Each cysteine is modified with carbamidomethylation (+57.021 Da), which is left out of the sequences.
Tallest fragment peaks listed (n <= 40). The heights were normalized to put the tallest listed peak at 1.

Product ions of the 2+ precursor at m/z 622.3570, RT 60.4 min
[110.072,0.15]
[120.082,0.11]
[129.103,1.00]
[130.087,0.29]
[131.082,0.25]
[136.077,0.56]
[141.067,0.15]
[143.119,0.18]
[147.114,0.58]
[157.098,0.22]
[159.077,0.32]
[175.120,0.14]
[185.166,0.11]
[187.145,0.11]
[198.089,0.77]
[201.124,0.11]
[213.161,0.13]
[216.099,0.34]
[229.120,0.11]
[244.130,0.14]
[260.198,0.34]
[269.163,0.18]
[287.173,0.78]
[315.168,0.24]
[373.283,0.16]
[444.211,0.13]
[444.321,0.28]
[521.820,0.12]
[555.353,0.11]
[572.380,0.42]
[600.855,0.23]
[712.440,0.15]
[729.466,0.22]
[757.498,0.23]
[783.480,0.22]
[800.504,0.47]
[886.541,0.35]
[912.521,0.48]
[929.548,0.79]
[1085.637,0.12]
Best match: ASGVEAR[Deamidated]QALLK (prob. 99%)
Theoretical neutral mass: 1242.6932 Da; Precursor mass error: +5.0 ppm; Protein: Endoplasmic reticulum resident protein 29 (ERP29, P30040); Order taken from the database: A1-S2
Ions assigned: 129.103 -> y1-H2O, 130.087 -> y1-NH3, 131.082 -> a2, 141.067 -> b2-H2O, 147.114 -> y1, 157.098 -> int(GV), 159.077 -> b2, 198.089 -> b3-H2O, 201.124 -> int(VE-CO), 216.099 -> b3, 229.120 -> int(VE), 244.130 -> int(SGV), 260.198 -> y2, 287.173 -> a4, 315.168 -> b4, 373.283 -> y3, 444.211 -> b5, 444.321 -> y4, 555.353 -> y5-NH3, 572.380 -> y5, 712.440 -> y6-NH3, 729.466 -> y6, 783.480 -> y7-NH3, 800.504 -> y7, 912.521 -> y8-NH3, 929.548 -> y8, 1085.637 -> y10

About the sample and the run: Taxonomy: Homo sapiens. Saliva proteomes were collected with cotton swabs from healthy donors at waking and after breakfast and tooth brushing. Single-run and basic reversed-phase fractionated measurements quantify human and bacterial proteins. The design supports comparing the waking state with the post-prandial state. Conditions of this sample: material: saliva; clinical group: healthy. Protein digestion was performed with trypsin. Peptide fragmentation: HCD.